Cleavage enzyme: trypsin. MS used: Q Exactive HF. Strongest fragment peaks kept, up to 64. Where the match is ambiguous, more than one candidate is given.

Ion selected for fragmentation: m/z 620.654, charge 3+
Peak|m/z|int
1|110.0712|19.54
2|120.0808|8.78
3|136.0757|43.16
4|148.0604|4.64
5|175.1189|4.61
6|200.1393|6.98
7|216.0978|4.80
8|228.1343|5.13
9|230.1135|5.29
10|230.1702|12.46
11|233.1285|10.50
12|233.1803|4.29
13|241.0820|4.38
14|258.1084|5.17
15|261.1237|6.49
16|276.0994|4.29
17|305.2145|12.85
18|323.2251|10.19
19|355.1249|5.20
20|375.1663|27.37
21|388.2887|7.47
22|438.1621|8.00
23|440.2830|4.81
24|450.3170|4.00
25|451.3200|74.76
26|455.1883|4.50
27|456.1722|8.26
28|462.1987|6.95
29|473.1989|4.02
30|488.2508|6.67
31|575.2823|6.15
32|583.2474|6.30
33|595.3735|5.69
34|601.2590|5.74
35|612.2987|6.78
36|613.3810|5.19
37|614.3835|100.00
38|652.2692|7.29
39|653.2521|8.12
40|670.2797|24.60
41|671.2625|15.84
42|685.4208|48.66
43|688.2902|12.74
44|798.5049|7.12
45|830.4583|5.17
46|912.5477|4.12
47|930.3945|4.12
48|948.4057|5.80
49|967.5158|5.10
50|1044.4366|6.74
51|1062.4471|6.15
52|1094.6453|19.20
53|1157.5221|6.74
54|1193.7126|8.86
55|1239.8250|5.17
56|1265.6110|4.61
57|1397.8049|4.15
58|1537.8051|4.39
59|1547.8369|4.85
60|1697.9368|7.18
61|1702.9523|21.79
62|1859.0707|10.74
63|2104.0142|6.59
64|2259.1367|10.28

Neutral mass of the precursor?
It is 1858.940 Da, since (m/z − 1.00728) × 3 gives that value.

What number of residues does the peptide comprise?
Number of residues: 13.

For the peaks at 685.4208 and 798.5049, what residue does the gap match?
The observed gap, 113.0841, agrees with the residue mass of leucine or isoleucine (L/I), 113.0841.

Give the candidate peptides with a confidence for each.
QENTQSPYNLAYK[TMTpro] [firm, 99%]

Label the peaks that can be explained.
136.0757 immonium Y | 200.1393 internal-NL-CO | 216.0978 internal-NT | 228.1343 internal-NL | 230.1135 a2 | 233.1285 internal-PY-CO | 241.0820 b2-NH3 | 258.1084 b2 | 261.1237 internal-PY | 305.2145 whole tag | 355.1249 b3-NH3 | 375.1663 internal-PYN | 451.3200 y1 | 455.1883 b4-H2O | 456.1722 b4-NH3 | 462.1987 internal-SPYN | 473.1989 b4 | 488.2508 internal-PYNL | 583.2474 b5-H2O | 601.2590 b5 | 614.3835 y2 | 670.2797 b6-H2O | 671.2625 b6-NH3 | 685.4208 y3 | 688.2902 b6 | 798.5049 y4 | 912.5477 y5 | 930.3945 b8-H2O | 948.4057 b8 | 1044.4366 b9-H2O | 1062.4471 b9 | 1157.5221 b10-H2O

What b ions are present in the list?
b2, b4, b5, b6, b8 and b9.

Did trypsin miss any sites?
Zero missed sites.

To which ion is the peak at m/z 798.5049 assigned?
The ion y4 gives the peak at m/z 798.5049; it corresponds to the last 4 residues (LAYK), charge 1+.

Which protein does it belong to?
Renin receptor (Atp6ap2, Q6AXS4), residues 286 to 298.